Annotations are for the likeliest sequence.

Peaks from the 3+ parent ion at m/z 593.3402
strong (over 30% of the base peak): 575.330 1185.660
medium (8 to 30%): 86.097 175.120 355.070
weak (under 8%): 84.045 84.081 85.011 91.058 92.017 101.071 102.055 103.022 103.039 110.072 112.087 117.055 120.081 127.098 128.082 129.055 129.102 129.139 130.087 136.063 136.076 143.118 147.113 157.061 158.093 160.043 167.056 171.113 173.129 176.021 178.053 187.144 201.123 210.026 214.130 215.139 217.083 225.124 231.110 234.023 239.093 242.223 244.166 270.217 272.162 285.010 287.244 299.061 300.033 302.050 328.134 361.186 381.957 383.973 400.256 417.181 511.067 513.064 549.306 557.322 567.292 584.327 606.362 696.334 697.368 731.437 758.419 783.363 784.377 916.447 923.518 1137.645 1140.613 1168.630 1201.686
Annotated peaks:
84.05  imm(Q-NH3)
86.10  imm(L/I)
101.07  imm(Q)
110.07  imm(H)
112.09  imm(R-NH3)
158.09  y(1)-NH3
175.12  y(1)
575.33  b(10)²⁺
731.44  y(13)²⁺
First choice: TTNVDLHRVIQAAALR
Posterior probability: 0.50

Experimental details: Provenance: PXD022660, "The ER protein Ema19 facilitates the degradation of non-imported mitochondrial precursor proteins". The study's record names Chlamydomonas reinhardtii and Saccharomyces cerevisiae. The sample: material: cell lysate; medium: full medium with 2% glucose; extract: GFP-Trap co-immunoprecipitation, on-bead tryptic digest. Protease for the digest: trypsin. Measured on Q Exactive HF. Fragment peaks have been charge-reduced to 1+ wherever their charge could be determined.